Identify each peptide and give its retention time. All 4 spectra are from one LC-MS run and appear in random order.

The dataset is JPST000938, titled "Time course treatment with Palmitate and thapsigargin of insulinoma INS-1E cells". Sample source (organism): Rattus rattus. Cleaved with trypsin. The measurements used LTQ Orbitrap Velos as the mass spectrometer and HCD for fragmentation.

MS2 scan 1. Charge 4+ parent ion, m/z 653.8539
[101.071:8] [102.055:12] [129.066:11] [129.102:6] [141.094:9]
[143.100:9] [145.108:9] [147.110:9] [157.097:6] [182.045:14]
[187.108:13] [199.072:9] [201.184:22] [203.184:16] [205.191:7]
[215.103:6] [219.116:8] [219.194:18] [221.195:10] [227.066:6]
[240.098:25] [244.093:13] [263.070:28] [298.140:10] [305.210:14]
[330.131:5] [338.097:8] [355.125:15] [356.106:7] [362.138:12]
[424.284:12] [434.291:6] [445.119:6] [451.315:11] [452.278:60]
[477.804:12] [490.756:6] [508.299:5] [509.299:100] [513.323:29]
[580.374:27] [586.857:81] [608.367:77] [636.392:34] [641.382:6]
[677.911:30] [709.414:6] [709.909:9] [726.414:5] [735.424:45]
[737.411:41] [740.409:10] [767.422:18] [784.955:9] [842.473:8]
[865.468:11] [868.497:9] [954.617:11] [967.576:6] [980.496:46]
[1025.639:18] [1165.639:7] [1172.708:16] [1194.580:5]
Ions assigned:
101.071 → Imm-Q
102.055 → Imm-E
129.102 → internal GV-CO
157.097 → internal GV
187.108 → internal DV-CO
215.103 → internal DV
219.116 → internal FA
244.093 → internal QD
263.070 → internal DM[Oxidation]
305.210 → tag ion
330.131 → internal DVD
362.138 → internal VDM[Oxidation]
424.284 → a1
434.291 → y4++
451.315 → y1
452.278 → b1
477.804 → y5++
509.299 → b2
513.323 → y6++
580.374 → a3
586.857 → y7++
608.367 → b3
636.392 → y8++
677.911 → y9-CH4SO++
709.414 → a4
709.909 → y9++
735.424 → y10-CH4SO++
737.411 → b4
767.422 → y10++
865.468 → b5
980.496 → b6
1025.639 → y6
1172.708 → y7
1194.580 → b8
Match: [iTRAQ8plex]-FGVEQDVDM[Oxidation]VFASFIRK[iTRAQ8plex]
ID confidence: firm
RT (min): 64.3

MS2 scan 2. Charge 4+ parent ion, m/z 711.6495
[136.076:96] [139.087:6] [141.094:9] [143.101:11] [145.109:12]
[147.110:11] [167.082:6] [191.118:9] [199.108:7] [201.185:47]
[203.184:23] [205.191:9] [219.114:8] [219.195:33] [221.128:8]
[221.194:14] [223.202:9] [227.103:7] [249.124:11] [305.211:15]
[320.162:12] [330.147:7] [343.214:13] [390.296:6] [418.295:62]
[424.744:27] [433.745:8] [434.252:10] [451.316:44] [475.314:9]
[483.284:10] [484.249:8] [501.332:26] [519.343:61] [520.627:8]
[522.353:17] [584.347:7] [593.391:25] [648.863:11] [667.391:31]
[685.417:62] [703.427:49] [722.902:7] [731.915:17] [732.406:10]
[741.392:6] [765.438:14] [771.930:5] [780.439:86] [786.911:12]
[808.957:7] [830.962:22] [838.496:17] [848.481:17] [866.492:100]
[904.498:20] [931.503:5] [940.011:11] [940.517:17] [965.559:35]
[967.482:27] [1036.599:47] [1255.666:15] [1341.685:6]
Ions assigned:
136.076 → Imm-Y
191.118 → internal AF-CO
199.108 → internal TP
219.114 → internal AF
221.128 → internal FT-CO
227.103 → internal PE
249.124 → internal FT
305.211 → tag ion
320.162 → internal AFT
390.296 → a1
418.295 → b1
451.316 → y1
501.332 → b2-H2O
519.343 → b2
520.627 → y12+++
522.353 → y2
593.391 → y3
667.391 → y10++
685.417 → b4-H2O
703.427 → b4
722.902 → y11-H2O++
731.915 → y11++
732.406 → y11++ isotope
765.438 → y5
771.930 → y12-NH3++
780.439 → y12++
830.962 → y13++
838.496 → a5
848.481 → b5-H2O
866.492 → b5
904.498 → y14++
931.503 → y15-NH3++
940.011 → y15++
940.517 → y15++ isotope
965.559 → b6
1036.599 → b7
Match: [iTRAQ8plex]-ITPSYVAFTPEGERLIGDAAK[iTRAQ8plex]
ID confidence: firm
RT (min): 51.5

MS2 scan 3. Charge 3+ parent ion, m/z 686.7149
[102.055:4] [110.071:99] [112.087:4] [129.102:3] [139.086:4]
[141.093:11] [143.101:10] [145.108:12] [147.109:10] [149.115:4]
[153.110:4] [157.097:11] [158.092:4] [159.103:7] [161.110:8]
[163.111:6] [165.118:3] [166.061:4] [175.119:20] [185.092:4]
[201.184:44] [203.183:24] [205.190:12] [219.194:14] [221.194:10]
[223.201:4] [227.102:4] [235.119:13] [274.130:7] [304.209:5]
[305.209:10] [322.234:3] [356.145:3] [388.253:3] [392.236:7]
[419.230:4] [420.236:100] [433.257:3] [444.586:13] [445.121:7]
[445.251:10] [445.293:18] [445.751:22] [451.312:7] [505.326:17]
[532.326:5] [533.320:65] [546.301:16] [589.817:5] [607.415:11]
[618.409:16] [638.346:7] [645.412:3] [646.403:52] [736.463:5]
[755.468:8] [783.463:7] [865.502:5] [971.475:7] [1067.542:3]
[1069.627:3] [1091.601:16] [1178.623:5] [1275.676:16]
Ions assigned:
102.055 → Imm-E
110.071 → Imm-H
112.087 → Imm-R-NH3
157.097 → internal PS-CO
158.092 → y1-NH3
175.119 → y1
185.092 → internal PS
227.102 → internal PE
235.119 → internal HP
304.209 → y2++
305.209 → tag ion
356.145 → internal PEE
392.236 → b4++
420.236 → b1
433.257 → y4++
505.326 → a2
533.320 → b2
546.301 → y6++
589.817 → y7++
607.415 → y2
618.409 → a3
638.346 → y8++
646.403 → b3
736.463 → y3
755.468 → a4
783.463 → b4
865.502 → y4
1091.601 → y6
1178.623 → y7
1275.676 → y8
Match: [iTRAQ8plex]-DLLHPSPEEEK[iTRAQ8plex]R
ID confidence: firm
RT (min): 27.5

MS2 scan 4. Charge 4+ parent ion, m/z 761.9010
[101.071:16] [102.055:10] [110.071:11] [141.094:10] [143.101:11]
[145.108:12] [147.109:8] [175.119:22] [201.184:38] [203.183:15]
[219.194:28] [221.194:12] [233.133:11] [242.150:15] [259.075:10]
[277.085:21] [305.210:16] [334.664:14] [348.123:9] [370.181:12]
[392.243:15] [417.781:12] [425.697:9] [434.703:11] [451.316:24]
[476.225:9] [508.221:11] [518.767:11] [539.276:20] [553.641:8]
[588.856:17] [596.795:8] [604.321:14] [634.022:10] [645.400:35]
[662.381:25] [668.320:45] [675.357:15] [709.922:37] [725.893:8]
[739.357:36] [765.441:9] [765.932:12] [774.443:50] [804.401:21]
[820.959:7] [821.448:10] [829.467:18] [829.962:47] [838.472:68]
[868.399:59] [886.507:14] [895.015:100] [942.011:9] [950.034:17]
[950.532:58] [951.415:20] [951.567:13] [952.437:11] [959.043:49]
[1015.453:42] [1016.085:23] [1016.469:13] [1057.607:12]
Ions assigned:
101.071 → Imm-Q
102.055 → Imm-E
175.119 → y1
242.150 → internal IQ
259.075 → internal M[Oxidation]E-H2O
277.085 → internal M[Oxidation]E
305.210 → tag ion
348.123 → internal M[Oxidation]EA
392.243 → b1
417.781 → y4++
539.276 → b2
588.856 → y8++
604.321 → b3-CH4SO
645.400 → y9++
668.320 → b3
675.357 → b4-CH4SO
709.922 → y10++
739.357 → b4
765.441 → y11-H2O++
765.932 → y11-NH3++
774.443 → y11++
804.401 → b5-CH4SO
829.467 → y12-H2O++
829.962 → y12-NH3++
838.472 → y12++
868.399 → b5
886.507 → y13-NH3++
895.015 → y13++
950.034 → y14-H2O++
950.532 → y14-NH3++
959.043 → y14++
Match: [iTRAQ8plex]-SM[Oxidation]EAEM[Oxidation]IQLQEELAAAERAK[iTRAQ8plex]R
ID confidence: firm
RT (min): 44.2